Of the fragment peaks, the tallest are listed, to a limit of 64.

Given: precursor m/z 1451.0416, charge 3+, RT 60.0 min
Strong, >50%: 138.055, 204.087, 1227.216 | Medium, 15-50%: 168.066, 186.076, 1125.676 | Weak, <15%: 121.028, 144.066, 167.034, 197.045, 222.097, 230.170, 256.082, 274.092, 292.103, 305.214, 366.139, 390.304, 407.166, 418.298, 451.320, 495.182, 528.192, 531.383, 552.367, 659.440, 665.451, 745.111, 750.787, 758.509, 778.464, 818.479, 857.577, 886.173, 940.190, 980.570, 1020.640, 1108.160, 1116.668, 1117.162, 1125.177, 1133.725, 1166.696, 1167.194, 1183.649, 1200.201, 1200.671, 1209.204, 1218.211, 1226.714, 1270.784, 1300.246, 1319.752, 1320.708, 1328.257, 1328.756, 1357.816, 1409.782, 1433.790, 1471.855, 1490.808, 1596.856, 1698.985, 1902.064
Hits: {"(tmtpro)-LLQVVYLHSNN(HexNAc5Hex4Fuc1NeuAc1)ITK(tmtpro)": 0.90}
Modifications: a TMTpro tag on the N-terminus, an N-glycan of composition HexNAc5Hex4Fuc1NeuAc1 on N11 and a TMTpro tag on K14
Molecular formula: C172[13C]14H306N28[15N]4O84
Explained intensity: 84%
Bond coverage: 13 of 13
Protein: Biglycan (BGN, P21810)
Assigned peaks:
138.055  HexNAc fragment oxonium
204.087  HexNAc oxonium
1227.216  Y1^2
168.066  HexNAc-2H2O oxonium
186.076  HexNAc-H2O oxonium
1125.676  Y0^2
274.092  NeuAc-H2O oxonium
366.139  HexHexNAc oxonium
1328.756  Y2^2
1409.782  Y3^2
144.066  HexNAc fragment oxonium
857.577  b5
1133.725  b7
1020.640  b6
758.509  b4
552.367  y2
1490.808  Y4^2
659.440  b3
418.298  b1
818.479  Y1^3
451.320  y1
292.103  NeuAc oxonium
531.383  b2
1270.784  b8
750.787  Y0^3
886.173  Y2^3
305.214  cleaved tag
980.570  y6
665.451  y3
1300.246  Y1+Fuc^2
1471.855  b10
1698.985  b12
1357.816  b9
390.304  a1
528.192  Hex2HexNAc oxonium
940.190  Y3^3

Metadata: Species sampled: Homo sapiens. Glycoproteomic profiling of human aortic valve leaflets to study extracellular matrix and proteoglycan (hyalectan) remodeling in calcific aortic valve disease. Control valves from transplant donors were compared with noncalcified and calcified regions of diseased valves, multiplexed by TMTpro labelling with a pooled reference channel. Sample conditions: material: aortic valve leaflet; extract: guanidine HCl extract, glycopeptide enriched (HILIC-Z); multiplexed groups: control valve, noncalcified and calcified regions of diseased valve, pooled reference. Peptides were produced with trypsin as the protease. Fragment spectra were generated by HCD and measured on Orbitrap Ascend.